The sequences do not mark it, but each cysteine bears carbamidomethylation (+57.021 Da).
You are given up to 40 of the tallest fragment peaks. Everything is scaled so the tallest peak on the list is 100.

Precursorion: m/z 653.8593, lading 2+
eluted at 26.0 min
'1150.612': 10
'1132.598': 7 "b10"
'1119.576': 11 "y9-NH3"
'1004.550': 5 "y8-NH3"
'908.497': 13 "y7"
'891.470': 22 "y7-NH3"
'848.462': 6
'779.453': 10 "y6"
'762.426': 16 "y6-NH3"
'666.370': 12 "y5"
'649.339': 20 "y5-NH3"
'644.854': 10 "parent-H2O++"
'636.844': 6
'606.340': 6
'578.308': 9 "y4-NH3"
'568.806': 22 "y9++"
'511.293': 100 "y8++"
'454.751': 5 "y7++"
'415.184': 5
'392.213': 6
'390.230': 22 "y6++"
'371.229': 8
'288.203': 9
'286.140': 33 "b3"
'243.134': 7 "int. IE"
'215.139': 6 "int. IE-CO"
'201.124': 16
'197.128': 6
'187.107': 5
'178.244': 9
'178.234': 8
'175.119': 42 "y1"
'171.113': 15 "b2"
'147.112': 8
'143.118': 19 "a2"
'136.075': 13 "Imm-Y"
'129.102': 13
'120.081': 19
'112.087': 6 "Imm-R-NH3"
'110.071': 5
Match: GLDIEIATYRR
Match confidence: 0.99
PTMs: none | Molecular formula: C57H95N17O18 | Error: -0.0 ppm | Backbone bonds with an ion: 6 of 10 | Peptide ends: one end was not made by the enzyme

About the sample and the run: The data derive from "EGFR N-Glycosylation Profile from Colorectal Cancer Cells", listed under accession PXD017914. Taxonomy: Homo sapiens. Conditions of this sample: material: EGFR immunoprecipitate from colorectal cancer cells (in-gel digest); extract: EGFR immunoprecipitation, ~170 kDa gel band. Peptides were produced with trypsin as the protease. Fragmentation: HCD; instrument: Orbitrap Fusion.